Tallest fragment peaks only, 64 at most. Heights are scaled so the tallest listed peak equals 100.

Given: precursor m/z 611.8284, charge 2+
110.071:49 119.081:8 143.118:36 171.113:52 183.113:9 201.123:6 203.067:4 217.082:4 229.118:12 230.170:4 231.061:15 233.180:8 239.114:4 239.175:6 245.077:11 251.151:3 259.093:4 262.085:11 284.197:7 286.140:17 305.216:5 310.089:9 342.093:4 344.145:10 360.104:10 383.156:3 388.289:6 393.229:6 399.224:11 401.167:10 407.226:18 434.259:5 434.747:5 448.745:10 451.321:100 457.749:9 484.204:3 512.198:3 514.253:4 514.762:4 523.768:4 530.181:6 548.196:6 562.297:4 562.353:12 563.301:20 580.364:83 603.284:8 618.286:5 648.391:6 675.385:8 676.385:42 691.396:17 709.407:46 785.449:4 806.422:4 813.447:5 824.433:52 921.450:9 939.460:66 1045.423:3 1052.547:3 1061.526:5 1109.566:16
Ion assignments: 451.321 (y1 +K[+304.2071]) | 580.364 (y2 +E) | 709.407 (y3 +E) | 824.433 (y4 +D) | 939.460 (y5 +D) | 1052.547 (y6 +L) | 1109.566 (y7 +G) | 171.113 (b2 +IG) | 284.197 (b3 +L) | 399.224 (b4 +D) | 514.253 (b5 +D) | 562.353 (y2-H2O) | 691.396 (y3-H2O) | 806.422 (y4-H2O) | 921.450 (y5-H2O) | 143.118 (a2) | 201.123 (LD-CO internal) | 203.067 (DD-CO internal) | 217.082 (DE-CO internal) | 229.118 (LD internal) | 231.061 (DD internal) | 245.077 (DE internal) | 259.093 (EE internal) | 286.140 (GLD internal) | 342.093 (DDE-H2O internal) | 344.145 (LDD internal) | 360.104 (DDE internal) | 401.167 (GLDD internal) | 305.216 (whole tag)
Proposed sequence: IGLDDEEK[+304.2071]
P(correct): 99%
Modified residues: a TMTpro tag on K8; Formula: C46[13C]7H88N10[15N]2O20; Precursor mass error: +0.7 ppm; Explained intensity: 67%; Bonds covered: 7 of 7; Order not fixed by the main ion series: none

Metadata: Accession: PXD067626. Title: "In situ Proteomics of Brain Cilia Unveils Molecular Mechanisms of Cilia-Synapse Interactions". Species of origin: Mus musculus. Experimental condition: extract: streptavidin-enriched biotinylated proteins; fraction: fraction 2. enzyme=trypsin. Fragmentation | HCD.